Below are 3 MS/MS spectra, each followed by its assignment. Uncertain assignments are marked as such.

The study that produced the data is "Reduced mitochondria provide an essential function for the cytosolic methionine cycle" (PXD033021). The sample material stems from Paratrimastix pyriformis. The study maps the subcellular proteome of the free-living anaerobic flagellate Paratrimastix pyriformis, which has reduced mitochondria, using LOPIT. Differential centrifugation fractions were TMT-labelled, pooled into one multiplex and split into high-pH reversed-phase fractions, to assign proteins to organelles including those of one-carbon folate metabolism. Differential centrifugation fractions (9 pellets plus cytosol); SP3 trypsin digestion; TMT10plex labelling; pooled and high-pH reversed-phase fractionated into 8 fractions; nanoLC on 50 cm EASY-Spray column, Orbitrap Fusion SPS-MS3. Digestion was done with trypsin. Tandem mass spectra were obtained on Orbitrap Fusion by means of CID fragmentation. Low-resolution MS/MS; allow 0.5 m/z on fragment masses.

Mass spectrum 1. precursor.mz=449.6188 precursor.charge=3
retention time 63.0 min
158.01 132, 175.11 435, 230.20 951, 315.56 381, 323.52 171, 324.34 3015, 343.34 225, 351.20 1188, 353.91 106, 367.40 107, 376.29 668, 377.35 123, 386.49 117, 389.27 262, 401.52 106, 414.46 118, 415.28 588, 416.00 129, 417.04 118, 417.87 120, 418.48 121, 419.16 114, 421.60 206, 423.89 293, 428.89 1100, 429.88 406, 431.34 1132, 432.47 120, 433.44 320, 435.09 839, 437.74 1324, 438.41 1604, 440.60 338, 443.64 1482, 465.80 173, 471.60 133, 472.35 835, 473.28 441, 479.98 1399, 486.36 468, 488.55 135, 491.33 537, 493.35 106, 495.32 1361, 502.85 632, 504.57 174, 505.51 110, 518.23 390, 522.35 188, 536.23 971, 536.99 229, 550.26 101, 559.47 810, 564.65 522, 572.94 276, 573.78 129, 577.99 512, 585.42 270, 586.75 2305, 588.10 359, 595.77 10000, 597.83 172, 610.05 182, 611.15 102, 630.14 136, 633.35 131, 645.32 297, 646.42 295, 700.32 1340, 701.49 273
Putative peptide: (+229.16)-IK(+229.16)EELTR
Confidence: moderate, 70%
Other possibilities: (+229.16)-LK(+229.16)EETLR - very weak, 25%
Peak assignments (first sequence): 175.11: y1, 324.34: y5^2+, 343.34: b1, 351.20: b2^2+, 389.27: y3, 443.64: prec-18^3+, 479.98: b4^2+, 502.85: y6^2+, 518.23: y4, 536.23: b5^2+, 586.75: b6^2+, 700.32: b2, 701.49: b2 iso1

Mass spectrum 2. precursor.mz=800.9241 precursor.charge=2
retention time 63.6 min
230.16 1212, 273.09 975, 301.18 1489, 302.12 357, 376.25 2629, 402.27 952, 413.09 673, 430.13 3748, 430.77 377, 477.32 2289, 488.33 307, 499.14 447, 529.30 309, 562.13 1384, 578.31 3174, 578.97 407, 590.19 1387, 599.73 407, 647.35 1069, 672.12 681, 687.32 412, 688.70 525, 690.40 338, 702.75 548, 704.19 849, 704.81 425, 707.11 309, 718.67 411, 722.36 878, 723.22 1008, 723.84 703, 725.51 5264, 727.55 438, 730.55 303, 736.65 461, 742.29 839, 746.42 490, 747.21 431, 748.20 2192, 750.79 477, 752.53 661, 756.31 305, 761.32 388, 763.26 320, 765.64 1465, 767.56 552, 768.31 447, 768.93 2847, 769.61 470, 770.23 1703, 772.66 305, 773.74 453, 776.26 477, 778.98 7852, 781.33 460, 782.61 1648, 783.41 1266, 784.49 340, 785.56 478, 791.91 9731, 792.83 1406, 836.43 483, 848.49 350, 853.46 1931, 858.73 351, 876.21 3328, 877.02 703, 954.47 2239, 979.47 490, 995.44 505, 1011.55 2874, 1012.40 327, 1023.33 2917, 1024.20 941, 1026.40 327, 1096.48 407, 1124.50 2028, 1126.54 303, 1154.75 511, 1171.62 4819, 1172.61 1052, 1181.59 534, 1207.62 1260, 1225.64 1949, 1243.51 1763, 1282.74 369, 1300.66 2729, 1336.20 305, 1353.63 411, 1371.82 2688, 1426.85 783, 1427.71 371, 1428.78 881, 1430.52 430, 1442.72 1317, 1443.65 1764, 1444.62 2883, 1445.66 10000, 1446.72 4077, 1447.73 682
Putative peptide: (+229.16)-AEC(+57.02)GTQFTTK(+229.16)
Confidence: very strong, 99%
Other possibilities: nothing close
Modifications: a TMT 6/10/11-plex tag on the N-terminus, carbamidomethylation on C3 and a TMT 6/10/11-plex tag on K10; Cleavages seen: 9 of 9
Peak assignments: 273.09: a1, 301.18: b1, 376.25: y1, 402.27: a2, 430.13: b2, 477.32: y2, 562.13: a3, 578.31: y3, 590.19: b3, 647.35: b4, 725.51: y4, 748.20: b5, 791.91: prec-18^2+, 836.43: y5-17, 853.46: y5, 876.21: b6, 877.02: b6 iso1, 954.47: y6, 995.44: a7, 1011.55: y7, 1012.40: y7 iso1, 1023.33: b7, 1024.20: b7 iso1, 1096.48: a8, 1124.50: b8, 1171.62: y8, 1172.61: y8 iso1, 1207.62: b9-18, 1225.64: b9, 1282.74: y9-18, 1300.66: y9

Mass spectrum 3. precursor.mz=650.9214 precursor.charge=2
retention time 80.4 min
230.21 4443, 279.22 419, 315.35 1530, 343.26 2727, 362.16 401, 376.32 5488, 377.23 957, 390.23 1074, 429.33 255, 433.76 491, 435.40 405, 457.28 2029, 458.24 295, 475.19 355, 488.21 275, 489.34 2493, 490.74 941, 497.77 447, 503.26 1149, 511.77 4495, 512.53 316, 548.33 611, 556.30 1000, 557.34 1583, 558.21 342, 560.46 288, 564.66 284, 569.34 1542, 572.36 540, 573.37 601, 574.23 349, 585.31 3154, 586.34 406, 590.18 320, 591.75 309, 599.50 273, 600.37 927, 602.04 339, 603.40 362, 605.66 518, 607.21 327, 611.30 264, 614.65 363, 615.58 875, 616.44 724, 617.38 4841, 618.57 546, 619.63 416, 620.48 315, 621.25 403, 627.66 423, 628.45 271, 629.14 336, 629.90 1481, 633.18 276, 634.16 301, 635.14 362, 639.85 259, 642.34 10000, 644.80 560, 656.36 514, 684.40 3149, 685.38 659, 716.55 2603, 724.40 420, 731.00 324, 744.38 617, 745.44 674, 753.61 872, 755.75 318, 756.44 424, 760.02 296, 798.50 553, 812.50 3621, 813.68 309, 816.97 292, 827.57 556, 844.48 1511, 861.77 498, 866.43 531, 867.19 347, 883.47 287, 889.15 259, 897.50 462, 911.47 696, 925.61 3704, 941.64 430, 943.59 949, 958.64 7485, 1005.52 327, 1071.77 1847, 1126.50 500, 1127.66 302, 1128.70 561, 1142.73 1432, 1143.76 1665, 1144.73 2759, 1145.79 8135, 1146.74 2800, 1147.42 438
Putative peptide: (+229.16)-INQVQIK(+229.16)
Confidence: very strong, 99%
Other possibilities: nothing close
Modifications: a TMT 6/10/11-plex tag on the N-terminus and a TMT 6/10/11-plex tag on K7; Cleavages seen: 6 of 6
Peak assignments: 315.35: a1, 343.26: b1, 376.32: y1, 377.23: y1 iso1, 429.33: a2, 457.28: b2, 458.24: b2 iso1, 489.34: y2, 557.34: a3, 585.31: b3, 586.34: b3 iso1, 600.37: y3-17, 617.38: y3, 618.57: y3 iso1, 642.34: prec-18^2+, 684.40: b4, 685.38: b4 iso1, 716.55: y4, 812.50: b5, 813.68: b5 iso1, 844.48: y5, 925.61: b6, 958.64: y6